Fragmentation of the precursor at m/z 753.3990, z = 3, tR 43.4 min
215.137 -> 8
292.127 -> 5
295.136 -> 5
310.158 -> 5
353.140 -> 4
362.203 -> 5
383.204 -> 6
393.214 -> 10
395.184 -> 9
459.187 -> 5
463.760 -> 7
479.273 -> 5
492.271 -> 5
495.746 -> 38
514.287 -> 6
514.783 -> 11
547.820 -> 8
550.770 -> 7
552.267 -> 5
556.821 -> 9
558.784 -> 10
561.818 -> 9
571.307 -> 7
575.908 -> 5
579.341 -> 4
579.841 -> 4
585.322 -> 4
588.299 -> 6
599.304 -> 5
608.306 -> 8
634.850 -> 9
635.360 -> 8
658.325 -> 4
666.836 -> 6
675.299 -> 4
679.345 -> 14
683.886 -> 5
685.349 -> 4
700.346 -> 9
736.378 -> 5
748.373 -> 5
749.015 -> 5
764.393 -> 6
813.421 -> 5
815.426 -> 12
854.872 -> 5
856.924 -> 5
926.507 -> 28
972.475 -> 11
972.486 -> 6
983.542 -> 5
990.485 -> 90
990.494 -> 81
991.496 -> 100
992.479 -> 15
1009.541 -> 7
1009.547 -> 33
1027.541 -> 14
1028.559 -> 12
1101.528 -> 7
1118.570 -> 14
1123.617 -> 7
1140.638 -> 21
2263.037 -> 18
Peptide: SNFLHTLITLQPDVM[Oxidation]GLSQK (90%)
PTMs: oxidation on M15 | Molecular formula: C100H164N26O31S | Calculated mass: 2257.1777 Da | Bonds covered: 9 of 19 | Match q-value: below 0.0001 | Source protein: 3-methylmercaptopropionyl-CoA ligase (CCNA_00970, A0A0H3C895) | Protein's organism: Caulobacter vibrioides | Neutral mass: 2257.175 Da
Annotated peaks: 215.14 [int(TL)], 362.20 [y3], 459.19 [int(PDVM[Oxidation])], 463.76 [b8++], 495.75 [y9++], 514.29 [b9++], 550.77 [y10-H2O++], 561.82 [b10-H2O++], 599.30 [b5], 634.85 [b11++], 658.33 [y12-NH3++], 666.84 [y12++], 679.35 [y6], 700.35 [b6], 813.42 [b7], 926.51 [b8], 972.49 [y9-H2O], 990.49 [y9], 991.50 [y9 isotope], 1009.55 [b9-H2O], 1027.54 [b9], 1101.53 [y10-NH3], 1118.57 [y10], 1123.62 [b10-NH3], 1140.64 [b10]

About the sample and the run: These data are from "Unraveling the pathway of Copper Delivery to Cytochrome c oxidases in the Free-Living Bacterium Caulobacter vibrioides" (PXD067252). Sample organism: Caulobacter vibrioides NA1000. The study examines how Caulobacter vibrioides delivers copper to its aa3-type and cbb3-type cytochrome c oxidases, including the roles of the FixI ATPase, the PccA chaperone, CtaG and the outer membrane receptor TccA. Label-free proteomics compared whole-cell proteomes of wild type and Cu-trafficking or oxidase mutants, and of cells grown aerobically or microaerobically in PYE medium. The sample: strain: NA1000; material: whole cells. Enzymatic digestion was performed using trypsin. Which instrument? timsTOF Pro.